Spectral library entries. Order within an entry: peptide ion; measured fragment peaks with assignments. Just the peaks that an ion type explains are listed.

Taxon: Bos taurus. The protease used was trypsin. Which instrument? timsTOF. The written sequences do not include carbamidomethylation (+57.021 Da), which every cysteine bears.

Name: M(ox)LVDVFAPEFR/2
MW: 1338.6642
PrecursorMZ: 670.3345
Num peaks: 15
233.135 132 a2
261.128 144 b2
360.194 363 b3
475.217 401 b4
531.255 101 y4-NH3
540.279 63 y9 2+
548.287 658 y4
574.284 52 b5
619.318 662 y5
638.339 149 p-CH4SO 2+
728.391 60 b7-CH4SO
766.383 657 y6
865.449 467 y7
980.478 999 y8
1079.551 388 y9
Certainty: very strong, 99%

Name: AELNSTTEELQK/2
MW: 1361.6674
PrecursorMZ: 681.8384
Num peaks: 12
201.089 162 b2
314.167 228 b3
416.214 253 y7-NH3 2+
428.214 220 b4
517.294 185 y4
646.339 179 y5
747.378 134 y6
828.356 149 b8-H2O
848.433 454 y7
917.461 232 y8-H2O
935.463 986 y8
1049.502 999 y9
Certainty: very strong, 99%